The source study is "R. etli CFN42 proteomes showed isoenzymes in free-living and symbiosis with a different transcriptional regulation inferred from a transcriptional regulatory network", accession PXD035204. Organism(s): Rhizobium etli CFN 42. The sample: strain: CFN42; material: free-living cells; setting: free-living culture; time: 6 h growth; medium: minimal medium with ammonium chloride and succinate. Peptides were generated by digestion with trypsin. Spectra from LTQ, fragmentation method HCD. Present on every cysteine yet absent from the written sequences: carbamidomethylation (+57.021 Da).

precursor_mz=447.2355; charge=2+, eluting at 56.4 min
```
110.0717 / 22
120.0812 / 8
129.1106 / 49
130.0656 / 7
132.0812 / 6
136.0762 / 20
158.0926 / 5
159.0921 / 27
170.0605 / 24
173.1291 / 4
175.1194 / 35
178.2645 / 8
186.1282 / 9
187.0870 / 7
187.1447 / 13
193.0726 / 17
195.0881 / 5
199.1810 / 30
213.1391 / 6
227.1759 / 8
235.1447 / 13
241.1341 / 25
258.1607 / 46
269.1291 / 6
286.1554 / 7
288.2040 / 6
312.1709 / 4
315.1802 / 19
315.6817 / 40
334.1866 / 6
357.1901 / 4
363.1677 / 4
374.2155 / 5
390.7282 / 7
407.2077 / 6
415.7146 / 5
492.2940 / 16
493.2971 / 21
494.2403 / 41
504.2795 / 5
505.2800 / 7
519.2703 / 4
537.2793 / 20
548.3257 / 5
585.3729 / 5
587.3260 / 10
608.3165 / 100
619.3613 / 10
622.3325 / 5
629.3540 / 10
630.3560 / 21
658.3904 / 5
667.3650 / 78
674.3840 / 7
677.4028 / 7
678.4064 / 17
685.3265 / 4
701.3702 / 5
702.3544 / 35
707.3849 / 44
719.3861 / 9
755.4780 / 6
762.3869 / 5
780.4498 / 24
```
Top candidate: WVAYQAR (prob. 0.99)
Mods: none
Molecular formula: C42H60N12O10
Monoisotopic mass: 892.4555 Da
Precursor error: +1.0 ppm
Share of listed intensity explained: 31%
Backbone bonds with an ion: 5 of 6
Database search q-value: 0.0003
Taxon: Rhizobium etli
Order not fixed by the main ion series: Q5-A6
Explained peaks: 136.08 imm(Y) | 158.09 y1-NH3 | 159.09 imm(W) | 175.12 y1 | 258.16 a2 | 286.16 b2 | 357.19 b3 | 363.17 internal AYQ | 374.22 y3 | 519.27 y4-H2O | 537.28 y4 | 608.32 y5 | 707.38 y6